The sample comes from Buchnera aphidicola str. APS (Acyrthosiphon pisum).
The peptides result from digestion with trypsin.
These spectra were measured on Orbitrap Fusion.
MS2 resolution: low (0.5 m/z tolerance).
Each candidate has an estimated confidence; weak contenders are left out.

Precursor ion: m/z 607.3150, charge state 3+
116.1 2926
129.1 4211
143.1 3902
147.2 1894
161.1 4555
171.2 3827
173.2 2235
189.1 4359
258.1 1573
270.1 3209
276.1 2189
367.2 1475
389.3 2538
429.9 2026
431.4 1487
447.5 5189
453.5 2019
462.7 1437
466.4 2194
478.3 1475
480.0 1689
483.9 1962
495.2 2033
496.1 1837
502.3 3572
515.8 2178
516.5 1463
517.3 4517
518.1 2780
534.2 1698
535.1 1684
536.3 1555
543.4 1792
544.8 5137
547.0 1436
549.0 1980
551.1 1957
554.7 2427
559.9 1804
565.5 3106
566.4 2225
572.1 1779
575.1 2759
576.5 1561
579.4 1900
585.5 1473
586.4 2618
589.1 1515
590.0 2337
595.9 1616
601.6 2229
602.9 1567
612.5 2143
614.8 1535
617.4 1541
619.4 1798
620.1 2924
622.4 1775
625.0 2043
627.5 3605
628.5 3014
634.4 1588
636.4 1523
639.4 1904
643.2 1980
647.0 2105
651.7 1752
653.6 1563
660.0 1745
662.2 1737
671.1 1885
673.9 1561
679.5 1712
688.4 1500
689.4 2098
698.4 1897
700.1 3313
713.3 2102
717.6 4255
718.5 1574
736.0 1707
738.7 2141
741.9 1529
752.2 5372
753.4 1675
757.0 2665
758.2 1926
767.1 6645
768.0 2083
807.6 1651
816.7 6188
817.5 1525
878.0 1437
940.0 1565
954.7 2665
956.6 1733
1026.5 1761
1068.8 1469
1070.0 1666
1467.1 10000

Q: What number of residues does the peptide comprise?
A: It has 16 residues.

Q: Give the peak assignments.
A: 129.1 = y1-H2O, 147.2 = y1, 161.1 = a2, 171.2 = b2-H2O, 189.1 = b2, 270.1 = b3-H2O, 276.1 = y2, 389.3 = y3, 502.3 = y4 or b5, 534.2 = b10++ or y9++, 544.8 = y14+++, 601.6 = precursor-H2O+++, 602.9 = y10++, 622.4 = y5-NH3, 639.4 = y5, 660.0 = y11++ or b12++, 717.6 = y12++, 767.1 = y13++, 816.7 = y14++, 954.7 = y8

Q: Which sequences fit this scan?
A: STVVDNHLSNNHIIEK
Probability: 99%

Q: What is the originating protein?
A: Dihydrolipoyllysine-residue succinyltransferase component of 2-oxoglutarate dehydrogenase complex (sucB, P57389), residues 80 to 95.

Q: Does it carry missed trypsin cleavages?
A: None present.